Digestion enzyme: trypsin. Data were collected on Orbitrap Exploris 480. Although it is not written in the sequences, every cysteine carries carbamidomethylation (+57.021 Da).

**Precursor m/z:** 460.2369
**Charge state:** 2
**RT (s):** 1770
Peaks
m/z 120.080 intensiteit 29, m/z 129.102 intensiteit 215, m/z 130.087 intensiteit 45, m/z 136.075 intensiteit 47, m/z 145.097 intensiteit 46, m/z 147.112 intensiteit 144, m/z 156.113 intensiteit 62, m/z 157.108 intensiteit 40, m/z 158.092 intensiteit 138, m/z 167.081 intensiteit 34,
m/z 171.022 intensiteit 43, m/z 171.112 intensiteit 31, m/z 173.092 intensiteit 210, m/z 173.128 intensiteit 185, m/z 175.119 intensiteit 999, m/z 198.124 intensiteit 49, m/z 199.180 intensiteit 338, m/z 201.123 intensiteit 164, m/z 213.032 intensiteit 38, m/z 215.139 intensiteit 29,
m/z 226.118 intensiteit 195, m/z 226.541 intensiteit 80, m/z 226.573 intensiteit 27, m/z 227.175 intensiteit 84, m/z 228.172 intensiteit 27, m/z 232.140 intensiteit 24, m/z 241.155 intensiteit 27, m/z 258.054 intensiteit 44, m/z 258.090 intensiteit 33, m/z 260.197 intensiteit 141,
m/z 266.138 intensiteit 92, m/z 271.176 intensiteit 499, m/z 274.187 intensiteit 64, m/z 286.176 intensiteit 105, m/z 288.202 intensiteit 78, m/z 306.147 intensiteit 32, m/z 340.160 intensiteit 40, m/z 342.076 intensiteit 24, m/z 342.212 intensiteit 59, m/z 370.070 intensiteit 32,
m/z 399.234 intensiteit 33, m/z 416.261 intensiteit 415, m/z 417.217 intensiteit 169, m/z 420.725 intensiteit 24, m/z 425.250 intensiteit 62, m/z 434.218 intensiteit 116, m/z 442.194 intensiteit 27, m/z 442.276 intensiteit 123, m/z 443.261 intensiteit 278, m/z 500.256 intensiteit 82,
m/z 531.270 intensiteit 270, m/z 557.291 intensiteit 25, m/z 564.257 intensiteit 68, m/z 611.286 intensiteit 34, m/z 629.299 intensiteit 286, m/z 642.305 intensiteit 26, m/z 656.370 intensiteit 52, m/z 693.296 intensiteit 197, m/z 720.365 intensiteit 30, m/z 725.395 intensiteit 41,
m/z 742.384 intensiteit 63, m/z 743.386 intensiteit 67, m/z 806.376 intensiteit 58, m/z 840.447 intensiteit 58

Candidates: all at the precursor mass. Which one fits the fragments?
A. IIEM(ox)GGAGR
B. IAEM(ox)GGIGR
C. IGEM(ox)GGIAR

Option A.

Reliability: 0.99
Fragment assignments: 157.11 y1-H2O+; 158.09 y1-NH3+; 175.12 y1+; 199.18 a2+; 227.18 b2+; 232.14 y2+; 417.22 y5+; 500.26 y6-CH4SO+; 564.26 y6+; 629.30 y7-CH4SO+; 693.30 y7+; 742.38 y8-CH4SO+; 806.38 y8+